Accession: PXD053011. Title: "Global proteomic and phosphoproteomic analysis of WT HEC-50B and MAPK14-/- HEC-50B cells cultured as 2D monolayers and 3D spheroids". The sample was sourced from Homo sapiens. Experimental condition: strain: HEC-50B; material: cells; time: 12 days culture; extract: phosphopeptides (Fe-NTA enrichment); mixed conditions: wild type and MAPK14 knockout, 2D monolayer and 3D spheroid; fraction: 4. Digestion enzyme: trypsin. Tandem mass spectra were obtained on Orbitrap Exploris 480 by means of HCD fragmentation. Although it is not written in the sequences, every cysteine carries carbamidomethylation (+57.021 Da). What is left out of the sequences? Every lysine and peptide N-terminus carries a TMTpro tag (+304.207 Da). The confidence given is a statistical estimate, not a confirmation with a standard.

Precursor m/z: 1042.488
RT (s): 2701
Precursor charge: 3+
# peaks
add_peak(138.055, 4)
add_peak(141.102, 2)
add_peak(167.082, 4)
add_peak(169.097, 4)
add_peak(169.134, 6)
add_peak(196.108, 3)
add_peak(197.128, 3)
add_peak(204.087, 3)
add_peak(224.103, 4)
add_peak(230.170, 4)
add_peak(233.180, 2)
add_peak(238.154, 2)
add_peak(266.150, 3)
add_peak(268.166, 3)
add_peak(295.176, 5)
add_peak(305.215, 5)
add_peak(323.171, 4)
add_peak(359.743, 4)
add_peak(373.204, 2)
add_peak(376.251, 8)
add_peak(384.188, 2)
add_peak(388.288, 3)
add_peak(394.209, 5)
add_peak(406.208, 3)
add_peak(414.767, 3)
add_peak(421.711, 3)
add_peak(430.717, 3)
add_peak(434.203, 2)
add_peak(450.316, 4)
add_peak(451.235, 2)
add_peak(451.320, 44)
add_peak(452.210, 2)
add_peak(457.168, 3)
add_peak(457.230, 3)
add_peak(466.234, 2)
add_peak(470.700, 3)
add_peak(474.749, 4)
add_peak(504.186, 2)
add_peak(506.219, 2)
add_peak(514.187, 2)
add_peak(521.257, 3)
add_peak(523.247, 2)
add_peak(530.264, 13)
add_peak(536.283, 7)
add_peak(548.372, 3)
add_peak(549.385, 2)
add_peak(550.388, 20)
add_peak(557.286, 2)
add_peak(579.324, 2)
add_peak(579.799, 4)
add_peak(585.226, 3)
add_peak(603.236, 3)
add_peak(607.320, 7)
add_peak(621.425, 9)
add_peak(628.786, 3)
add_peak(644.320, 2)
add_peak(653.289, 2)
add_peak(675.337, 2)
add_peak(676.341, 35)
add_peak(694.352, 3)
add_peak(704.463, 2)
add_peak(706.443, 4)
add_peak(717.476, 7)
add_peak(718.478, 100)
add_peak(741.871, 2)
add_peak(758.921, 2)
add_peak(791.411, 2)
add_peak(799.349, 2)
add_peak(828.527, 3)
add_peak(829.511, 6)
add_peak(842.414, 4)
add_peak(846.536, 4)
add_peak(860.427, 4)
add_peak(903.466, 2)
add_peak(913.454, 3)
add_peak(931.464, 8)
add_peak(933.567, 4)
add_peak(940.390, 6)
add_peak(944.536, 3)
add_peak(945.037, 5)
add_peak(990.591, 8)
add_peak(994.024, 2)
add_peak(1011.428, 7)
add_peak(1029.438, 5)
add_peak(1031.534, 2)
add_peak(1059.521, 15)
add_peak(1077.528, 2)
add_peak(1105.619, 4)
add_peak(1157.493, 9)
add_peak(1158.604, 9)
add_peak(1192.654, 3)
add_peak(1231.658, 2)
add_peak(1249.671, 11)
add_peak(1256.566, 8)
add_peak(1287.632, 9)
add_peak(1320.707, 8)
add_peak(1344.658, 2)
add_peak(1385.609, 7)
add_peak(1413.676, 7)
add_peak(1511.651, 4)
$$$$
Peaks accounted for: 451.320 = y1 +K | 550.388 = y2 +V | 621.425 = y3 +A | 718.478 = y4 +P | 359.743 = y4++ | 846.536 = y5 +Q | 933.567 = y6 +S | 990.591 = y7 +G | 1105.619 = y8 +D | 1192.654 = y9 +S | 1249.671 = y10 +G | 1320.707 = y11 +A | 758.921 = y13++ +PV | 842.414 = y14++ +S[+79.9663] | 376.251 = b1 +A | 536.283 = b2 +C | 607.320 = b3 +A | 1029.438 = b7 | 1157.493 = b8 +Q | 1256.566 = b9 +V | 1385.609 = b10 +E | 829.511 = y5-NH3 | 1231.658 = y10-H2O | 676.341 = b4-H3PO4 | 860.427 = b6-H3PO4 | 940.390 = b6-H2O | 931.464 = b7-H3PO4 | 1011.428 = b7-H2O | 1059.521 = b8-H3PO4 | 1287.632 = b10-H3PO4 | 1344.658 = b11-H3PO4 | 1511.651 = b12-H3PO4 | 579.324 = a3 | 141.102 = internal-PA-CO | 169.097 = internal-PA | 169.134 = internal-PV-CO | 197.128 = internal-PV | 268.166 = internal-PVA | 384.188 = internal-PSAQ | 305.215 = intact tag
Match: ACAS[+79.9663]PSAQVEGS[+79.9663]PVAGSDGSQPAVK
Conf.: 0.75
Lower-ranked matches: ACASPS[+79.9663]AQVEGS[+79.9663]PVAGSDGSQPAVK - 0.20
Positional isomers that this scan does not fully resolve.
Protein match: Leucine-rich repeat and WD repeat-containing protein 1 (LRWD1, Q9UFC0)
Organism: Homo sapiens
Measured neutral mass: 3124.442 Da